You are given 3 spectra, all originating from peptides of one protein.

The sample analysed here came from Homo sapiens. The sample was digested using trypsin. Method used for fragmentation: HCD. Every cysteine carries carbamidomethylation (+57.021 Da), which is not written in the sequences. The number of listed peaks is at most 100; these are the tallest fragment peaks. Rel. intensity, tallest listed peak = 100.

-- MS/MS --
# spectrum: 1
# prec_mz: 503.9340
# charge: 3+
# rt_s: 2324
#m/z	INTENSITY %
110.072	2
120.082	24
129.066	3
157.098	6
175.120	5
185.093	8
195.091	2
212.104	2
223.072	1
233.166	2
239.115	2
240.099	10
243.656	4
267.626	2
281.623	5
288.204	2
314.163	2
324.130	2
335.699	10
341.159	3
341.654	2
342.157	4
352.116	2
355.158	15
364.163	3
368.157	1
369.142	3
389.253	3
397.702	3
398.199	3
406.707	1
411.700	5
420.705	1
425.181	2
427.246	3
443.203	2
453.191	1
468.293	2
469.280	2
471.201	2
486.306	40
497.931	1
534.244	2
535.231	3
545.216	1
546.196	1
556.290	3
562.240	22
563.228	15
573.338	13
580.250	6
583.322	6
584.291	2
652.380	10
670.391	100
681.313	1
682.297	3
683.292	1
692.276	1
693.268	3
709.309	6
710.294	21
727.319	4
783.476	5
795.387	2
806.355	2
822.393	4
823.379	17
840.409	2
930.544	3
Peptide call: QQEGHFLPSPTLR, near certain, 99%
Interpreted peaks: Imm-H (110.072), Imm-F (120.082), int PS-CO (157.098), y1 (175.120), int PS (185.093), b2-H2O (239.115), b2-NH3 (240.099), y4++ (243.656), b5-H2O++ (281.623), y2 (288.204), int EGH (324.130), y6++ (335.699), int GHF (342.157), b6-H2O++ (355.158), b6++ (364.163), b3-H2O (368.157), b3-NH3 (369.142), y3 (389.253), b7-H2O++ (411.700), b7++ (420.705), b4-H2O (425.181), y4-H2O (468.293), y4-NH3 (469.280), int EGHF (471.201), y4 (486.306), precursor-H2O+++ (497.931), b5-H2O (562.240), b5-NH3 (563.228), y5 (573.338), b5 (580.250), y6-H2O (652.380), y6 (670.391), b6-H2O (709.309), b6-NH3 (710.294), b6 (727.319), y7 (783.476), b7-H2O (822.393), b7-NH3 (823.379), b7 (840.409), y8 (930.544)

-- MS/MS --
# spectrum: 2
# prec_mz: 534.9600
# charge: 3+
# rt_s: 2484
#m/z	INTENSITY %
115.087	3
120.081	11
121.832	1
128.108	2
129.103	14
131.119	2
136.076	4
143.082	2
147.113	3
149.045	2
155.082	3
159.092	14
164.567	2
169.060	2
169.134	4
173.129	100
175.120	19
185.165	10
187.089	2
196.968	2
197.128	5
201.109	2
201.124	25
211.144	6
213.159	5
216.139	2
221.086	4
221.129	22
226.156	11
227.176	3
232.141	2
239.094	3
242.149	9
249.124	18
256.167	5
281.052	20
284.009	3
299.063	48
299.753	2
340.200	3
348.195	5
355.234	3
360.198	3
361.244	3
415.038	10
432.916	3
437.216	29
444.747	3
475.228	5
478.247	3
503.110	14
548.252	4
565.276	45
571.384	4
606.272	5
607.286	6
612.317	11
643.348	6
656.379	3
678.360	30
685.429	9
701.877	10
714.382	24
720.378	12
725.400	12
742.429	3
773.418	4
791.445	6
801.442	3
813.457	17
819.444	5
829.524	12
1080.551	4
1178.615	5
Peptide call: SLPKNQGSLLQFDR, near certain, 99%
Interpreted peaks: Imm-F (120.081), a2 (173.129), y1 (175.120), b2 (201.124), int LP (211.144), int PK (226.156), int LL (227.176), int LQ (242.149), int PKN (340.200), int LLQ (355.234), y3 (437.216), y4-NH3 (548.252), y4 (565.276), int PKNQGS (612.317), y5 (678.360), y12++ (701.877), b7 (725.400), y6 (791.445)

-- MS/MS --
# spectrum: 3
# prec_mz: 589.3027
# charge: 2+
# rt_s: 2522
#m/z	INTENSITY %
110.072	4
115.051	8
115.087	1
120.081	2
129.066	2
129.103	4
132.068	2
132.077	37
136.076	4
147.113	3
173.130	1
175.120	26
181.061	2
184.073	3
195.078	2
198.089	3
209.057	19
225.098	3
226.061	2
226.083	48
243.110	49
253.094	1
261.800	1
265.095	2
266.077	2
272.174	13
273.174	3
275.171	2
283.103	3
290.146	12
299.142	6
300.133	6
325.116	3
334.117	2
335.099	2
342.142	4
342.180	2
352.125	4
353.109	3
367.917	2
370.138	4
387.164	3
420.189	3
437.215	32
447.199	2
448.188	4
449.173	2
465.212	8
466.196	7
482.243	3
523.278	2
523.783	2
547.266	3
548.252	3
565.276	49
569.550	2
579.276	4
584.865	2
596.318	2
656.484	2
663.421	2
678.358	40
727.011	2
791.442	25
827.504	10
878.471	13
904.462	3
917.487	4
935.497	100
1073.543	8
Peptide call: NQGSLLQFDR, near certain, 99%
Interpreted peaks: Imm-F (120.081), y1 (175.120), b2-H2O (225.098), b2-NH3 (226.083), b2 (243.110), b3-NH3 (283.103), y2 (290.146), b3 (300.133), b4-NH3 (370.138), b4 (387.164), y3-NH3 (420.189), y3 (437.215), b5-H2O (482.243), y9-H2O++ (523.278), y9-H2O++ iso1 (523.783), y4-H2O (547.266), y4-NH3 (548.252), y4 (565.276), y5 (678.358), y6 (791.442), y7 (878.471), y8-H2O (917.487), y8 (935.497)

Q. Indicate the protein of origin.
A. Pleckstrin homology domain-containing family G member 7 (PLEKHG7, Q6ZR37).

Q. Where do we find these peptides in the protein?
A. SLPKNQGSLLQFDR (26-39), NQGSLLQFDR (30-39), QQEGHFLPSPTLR (152-164).

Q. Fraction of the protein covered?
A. 4% (27 of 691 residues).